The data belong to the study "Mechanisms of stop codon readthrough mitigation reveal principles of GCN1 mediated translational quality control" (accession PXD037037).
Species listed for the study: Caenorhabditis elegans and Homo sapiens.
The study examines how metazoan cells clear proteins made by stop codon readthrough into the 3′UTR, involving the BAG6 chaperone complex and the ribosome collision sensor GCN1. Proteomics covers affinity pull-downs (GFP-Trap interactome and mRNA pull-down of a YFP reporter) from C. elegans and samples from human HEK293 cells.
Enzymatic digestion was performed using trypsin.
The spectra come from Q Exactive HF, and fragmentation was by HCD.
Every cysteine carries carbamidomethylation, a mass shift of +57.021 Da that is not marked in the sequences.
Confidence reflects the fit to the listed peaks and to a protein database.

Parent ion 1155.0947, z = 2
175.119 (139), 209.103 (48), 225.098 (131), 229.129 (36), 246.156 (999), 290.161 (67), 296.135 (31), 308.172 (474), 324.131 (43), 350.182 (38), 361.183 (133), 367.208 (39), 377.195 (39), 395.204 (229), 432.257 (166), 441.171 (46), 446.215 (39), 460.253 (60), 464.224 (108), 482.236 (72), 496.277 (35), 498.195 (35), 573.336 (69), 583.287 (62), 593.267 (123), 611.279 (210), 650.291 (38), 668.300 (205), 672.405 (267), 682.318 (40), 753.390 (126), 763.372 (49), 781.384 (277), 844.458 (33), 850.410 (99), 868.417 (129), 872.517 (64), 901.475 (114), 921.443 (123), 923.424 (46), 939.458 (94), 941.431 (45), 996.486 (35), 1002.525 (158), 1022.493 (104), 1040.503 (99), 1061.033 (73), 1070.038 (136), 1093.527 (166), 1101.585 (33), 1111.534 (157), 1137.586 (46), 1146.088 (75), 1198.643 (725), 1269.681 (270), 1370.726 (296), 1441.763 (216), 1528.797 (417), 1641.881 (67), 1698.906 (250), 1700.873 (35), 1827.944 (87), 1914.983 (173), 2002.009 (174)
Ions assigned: 246.156 [y2] | 1198.643 [y12] | 308.172 [b3] | 1528.797 [y16] | 1370.726 [y14] | 781.384 [b8] | 1269.681 [y13] | 672.405 [y6] | 1698.906 [y18] | 395.204 [b4] | 1441.763 [y15] | 611.279 [b6] | 668.300 [b7] | 2002.009 [y21] | 1914.983 [y20] | 1093.527 [b12-18] | 1002.525 [y10] | 1111.534 [b12] | 175.119 [y1] | 1070.038 [y22^2] | 361.183 [y3] | 225.098 [internal HS] | 868.417 [b9] | 753.390 [a8] | 921.443 [b10-18] | 593.267 [b6-18] | 901.475 [y9] | 464.224 [b5-18] | 1022.493 [b11-18] | 850.410 [b9-18] | 1040.503 [b11] | 939.458 [b10] | 1827.944 [y19] | 1146.088 [precursor-18^2] | 1061.033 [y22-18^2] | 482.236 [b5] | 573.336 [y5] | 290.161 [b3-18] | 1641.881 [y17] | 583.287 [a6] | 460.253 [y4] | 763.372 [b8-18] | 209.103 [internal AH] | 441.171 [internal HSSE] | 367.208 [a4] | 377.195 [b4-18] | 650.291 [b7-18] | 229.129 [y2-17] | 1101.585 [y11] | 844.458 [y8] | 296.135 [internal AHS]
Proposed sequence: VAHSSEGLSATAPVTGGDVLVDAR, secure
Mods: none
Chemical formula: C97H161N29O36
Monoisotopic mass: 2308.1659 Da
Share of listed intensity explained: 93%
Bonds covered: 21 of 23
From protein: Omega-3 fatty acid desaturase fat-1 (fat-1, Q9NEQ0)
Position in protein: 2-25
Protein's organism: Caenorhabditis elegans
Precursor neutral mass: 2308.175 Da
Residues whose order the peaks leave open: V1-A2, G17-D18